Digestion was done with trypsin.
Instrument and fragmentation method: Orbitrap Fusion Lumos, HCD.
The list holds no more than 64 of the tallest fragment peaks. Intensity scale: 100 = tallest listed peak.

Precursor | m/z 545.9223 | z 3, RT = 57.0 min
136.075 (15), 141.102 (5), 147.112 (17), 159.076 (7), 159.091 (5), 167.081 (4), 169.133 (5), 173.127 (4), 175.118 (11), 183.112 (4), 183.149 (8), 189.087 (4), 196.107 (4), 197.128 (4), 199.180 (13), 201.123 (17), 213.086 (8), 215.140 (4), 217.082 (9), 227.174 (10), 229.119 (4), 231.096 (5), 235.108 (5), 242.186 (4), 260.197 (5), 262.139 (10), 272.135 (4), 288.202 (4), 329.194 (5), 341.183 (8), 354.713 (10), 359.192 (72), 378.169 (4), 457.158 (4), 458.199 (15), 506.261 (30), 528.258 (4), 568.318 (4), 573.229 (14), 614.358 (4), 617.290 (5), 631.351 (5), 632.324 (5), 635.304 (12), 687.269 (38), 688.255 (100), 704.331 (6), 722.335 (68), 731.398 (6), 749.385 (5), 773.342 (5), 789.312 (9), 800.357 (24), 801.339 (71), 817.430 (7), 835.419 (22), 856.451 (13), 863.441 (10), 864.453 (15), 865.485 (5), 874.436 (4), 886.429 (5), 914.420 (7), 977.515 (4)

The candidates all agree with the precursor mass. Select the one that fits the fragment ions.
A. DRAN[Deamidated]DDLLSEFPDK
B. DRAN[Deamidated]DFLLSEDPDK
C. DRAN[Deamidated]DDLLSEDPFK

A = DRAN[Deamidated]DDLLSEFPDK. Matched fragment ions of the b and y series: 13 for A, 6 for B and 11 for C.

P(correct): 98%
Assignments: 147.112 = y(1), 262.139 = y(2), 359.192 = y(3), 506.261 = y(4), 635.304 = y(5), 722.335 = y(6), 835.419 = y(7), 272.135 = b(2), 458.199 = b(4), 573.229 = b(5), 688.255 = b(6), 801.339 = b(7), 914.420 = b(8), 341.183 = y(3)-18, 617.290 = y(5)-18, 704.331 = y(6)-18, 773.342 = a(7), 886.429 = a(8), 173.127 = LS-28 internal, 183.112 = LS-18 internal, 189.087 = SE-28 internal, 199.180 = LL-28 internal, 201.123 = LS internal, 213.086 = PD internal, 217.082 = SE internal, 227.174 = LL internal, 229.119 = DL internal